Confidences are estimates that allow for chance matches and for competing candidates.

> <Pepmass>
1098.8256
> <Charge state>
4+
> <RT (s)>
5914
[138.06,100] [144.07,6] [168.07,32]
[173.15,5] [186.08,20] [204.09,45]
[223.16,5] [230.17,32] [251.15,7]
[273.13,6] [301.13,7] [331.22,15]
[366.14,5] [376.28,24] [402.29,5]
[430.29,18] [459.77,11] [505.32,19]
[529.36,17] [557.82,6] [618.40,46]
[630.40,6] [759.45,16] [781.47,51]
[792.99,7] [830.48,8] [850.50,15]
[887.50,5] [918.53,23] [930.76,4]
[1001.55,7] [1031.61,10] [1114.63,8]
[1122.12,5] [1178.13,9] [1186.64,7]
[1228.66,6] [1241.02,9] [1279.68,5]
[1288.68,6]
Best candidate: not identified

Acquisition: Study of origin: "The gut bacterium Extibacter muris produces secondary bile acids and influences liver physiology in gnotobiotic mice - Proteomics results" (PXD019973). This sample is of Mus musculus origin. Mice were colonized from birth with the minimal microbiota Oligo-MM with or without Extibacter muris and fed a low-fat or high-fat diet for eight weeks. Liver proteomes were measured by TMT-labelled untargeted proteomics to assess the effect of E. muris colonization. Sample details: material: liver. Protease used: trypsin. Measured on Q Exactive HF.